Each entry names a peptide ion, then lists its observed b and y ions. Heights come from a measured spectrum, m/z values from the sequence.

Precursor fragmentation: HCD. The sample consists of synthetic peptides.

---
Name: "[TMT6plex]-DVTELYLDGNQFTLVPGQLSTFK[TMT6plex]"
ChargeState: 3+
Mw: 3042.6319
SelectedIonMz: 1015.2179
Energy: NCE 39
ions:
- [345.197, 1100, "b1"]
- [376.276, 3401, "y1"]
- [444.266, 1100, "b2"]
- [523.344, 2500, "y2"]
- [545.313, 1200, "b3"]
- [553.824, 700, "y8^2"]
- [624.392, 2000, "y3"]
- [674.356, 4900, "b4"]
- [711.424, 3601, "y4"]
- [787.440, 8501, "b5"]
- [824.508, 1700, "y5"]
- [950.503, 6899, "b6"]
- [1009.588, 900, "y7"]
- [1063.587, 2900, "b7"]
- [1106.641, 10000, "y8"]
- [1178.614, 2500, "b8"]
- [1205.709, 1000, "y9"]
- [1235.636, 800, "b9"]
- [1318.793, 200, "y10"]
- [1349.679, 900, "b10"]
- [1477.737, 200, "b11"]

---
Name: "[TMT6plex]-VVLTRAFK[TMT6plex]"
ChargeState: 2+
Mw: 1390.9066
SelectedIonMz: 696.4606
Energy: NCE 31
ions:
- [329.239, 8599, "b1"]
- [376.276, 6001, "y1"]
- [428.307, 5098, "b2"]
- [482.811, 1400, "y6^2"]
- [508.826, 1899, "b7^2"]
- [523.344, 2400, "y2"]
- [541.391, 3101, "b3"]
- [594.381, 4700, "y3"]
- [642.439, 1400, "b4"]
- [750.482, 600, "y4"]
- [798.540, 2800, "b5"]
- [851.530, 2000, "y5"]
- [869.577, 1000, "b6"]
- [964.614, 4199, "y6"]
- [1016.645, 2200, "b7"]
- [1063.682, 10000, "y7"]

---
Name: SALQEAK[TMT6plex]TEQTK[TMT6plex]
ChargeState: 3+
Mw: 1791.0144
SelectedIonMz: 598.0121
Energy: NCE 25
ions:
- [159.076, 1200, "b2"]
- [272.160, 2000, "b3"]
- [303.195, 500, "y3^2"]
- [376.276, 1899, "y1"]
- [400.219, 1300, "b4"]
- [477.323, 3799, "y2"]
- [479.282, 2400, "b7^2"]
- [529.262, 1600, "b5"]
- [529.806, 1700, "b8^2"]
- [594.327, 3000, "b9^2"]
- [596.869, 4199, "y6^2"]
- [605.382, 10000, "y3"]
- [632.387, 6699, "y7^2"]
- [658.356, 1200, "b10^2"]
- [696.909, 7998, "y8^2"]
- [708.880, 600, "b11^2"]
- [734.425, 3000, "y4"]
- [760.938, 5000, "y9^2"]
- [817.480, 1200, "y10^2"]
- [835.472, 4399, "y5"]

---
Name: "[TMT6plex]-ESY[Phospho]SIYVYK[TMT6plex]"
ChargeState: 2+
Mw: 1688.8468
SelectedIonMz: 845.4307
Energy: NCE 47
ions:
- [359.213, 10000, "b1"]
- [376.276, 6699, "y1"]
- [446.245, 6602, "b2"]
- [539.339, 6299, "y2"]
- [638.407, 2500, "y3"]
- [689.274, 2600, "b3"]
- [776.307, 7002, "b4"]
- [801.471, 1600, "y4"]
- [889.391, 2900, "b5"]
- [1052.454, 1400, "b6"]